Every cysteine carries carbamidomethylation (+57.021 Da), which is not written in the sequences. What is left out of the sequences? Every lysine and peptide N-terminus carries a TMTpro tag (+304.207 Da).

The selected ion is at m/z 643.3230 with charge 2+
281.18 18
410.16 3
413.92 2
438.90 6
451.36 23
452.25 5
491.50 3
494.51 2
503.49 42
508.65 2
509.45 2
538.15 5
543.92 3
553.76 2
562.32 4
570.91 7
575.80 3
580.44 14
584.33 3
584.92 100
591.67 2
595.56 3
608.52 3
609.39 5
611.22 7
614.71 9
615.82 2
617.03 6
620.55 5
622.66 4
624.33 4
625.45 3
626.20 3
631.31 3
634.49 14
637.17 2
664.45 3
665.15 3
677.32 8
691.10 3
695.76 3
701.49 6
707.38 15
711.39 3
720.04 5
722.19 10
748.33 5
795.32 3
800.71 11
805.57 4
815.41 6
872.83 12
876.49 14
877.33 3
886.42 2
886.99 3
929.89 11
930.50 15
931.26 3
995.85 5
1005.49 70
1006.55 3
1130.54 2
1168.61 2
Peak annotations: 281.18 y2 | 410.16 y3 | 609.39 y6 | 795.32 y8 | 677.32 b3 | 748.33 b4 | 805.57 b5 | 876.49 b6 | 1005.49 b7 | 1168.61 b8 | 634.49 p-H2O++ | 877.33 b6 isotope | 1006.55 b7 isotope
Candidates:
1. WGEAGAEYV, probability 99%
PTMs: only the fixed ones
Formula: C53[13C]7H85N11[15N]2O18
Calculated monoisotopic mass: 1284.6311 Da
Explained intensity: 27%
Cleavages seen: 7 of 8
Residues the ladder does not order: G2-E3

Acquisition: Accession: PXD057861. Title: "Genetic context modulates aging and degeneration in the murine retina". The material is from Mus musculus. The sample: material: retina; mixed conditions: nine mouse strains at 4, 12 and 18 months, both sexes, plus pooled carrier channel. Digestion was done with trypsin. Instrument used: Orbitrap Eclipse. Fragmentation used: CID. Expect fragment mass errors of up to 0.5 m/z.